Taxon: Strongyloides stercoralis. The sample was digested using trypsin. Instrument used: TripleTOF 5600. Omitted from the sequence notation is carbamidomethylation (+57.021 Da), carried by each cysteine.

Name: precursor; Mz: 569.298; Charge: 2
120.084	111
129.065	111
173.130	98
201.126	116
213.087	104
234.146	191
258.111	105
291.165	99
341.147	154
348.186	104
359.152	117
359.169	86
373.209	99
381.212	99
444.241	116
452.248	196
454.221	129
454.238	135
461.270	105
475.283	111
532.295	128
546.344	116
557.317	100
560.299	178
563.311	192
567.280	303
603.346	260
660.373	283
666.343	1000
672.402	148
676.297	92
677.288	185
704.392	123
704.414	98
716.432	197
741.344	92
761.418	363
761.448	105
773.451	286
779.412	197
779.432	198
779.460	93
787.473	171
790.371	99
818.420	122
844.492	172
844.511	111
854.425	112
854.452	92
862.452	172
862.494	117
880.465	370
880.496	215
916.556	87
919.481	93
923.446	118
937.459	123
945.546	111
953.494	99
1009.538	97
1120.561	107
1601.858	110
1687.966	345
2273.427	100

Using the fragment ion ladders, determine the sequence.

The 2+ precursor at m/z 569.298 corresponds to a neutral mass of 1136.581 Da.

y series, read from the C-terminus, starting from water plus a proton (19.018):
y2 234.146: +215.128 = a gap consistent with K + S
y3 381.212: +147.066 = F
y4 452.248: +71.036 = A
y5 567.280: +115.032 = D
y6 666.343: +99.063 = V
y7 779.432: +113.089 = L/I
y8 880.465: +101.033 = T
Going from the last y ion to the whole peptide (MH+): 257.12 = a gap consistent with A + W, or E + K

Take a proton (1.007) as the start and read the b series from the N-terminus:
b ion 129.065: +128.058 = a gap consistent with Q, or A + G
b ion 258.111: +129.046 = E
b ion 359.152: +101.041 = T

Result: [gap 128.058]ETLVDAF[gap 215.128], incomplete where a mass is shown. I and L are not distinguished.

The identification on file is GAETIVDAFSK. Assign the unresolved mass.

128.058: GA, 128.059 by calculation
215.128: SK, 215.127 by calculation
The whole peptide comes to 1136.571 Da, against 1136.581 measured.

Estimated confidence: secure
Fragment assignments:
* 120.08 = imm F
* 129.07 = b2
* 234.15 = y2
* 258.11 = b3
* 341.15 = b4-H2O
* 359.15 = b4
* 381.21 = y3
* 452.25 = y4
* 454.22 = b5-H2O
* 560.30 = precursor-H2O^2+
* 567.28 = y5
* 666.34 = y6
* 761.42 = y7-H2O
* 779.43 = y7
* 862.45 = y8-H2O
* 880.47 = y8
* 1009.54 = y9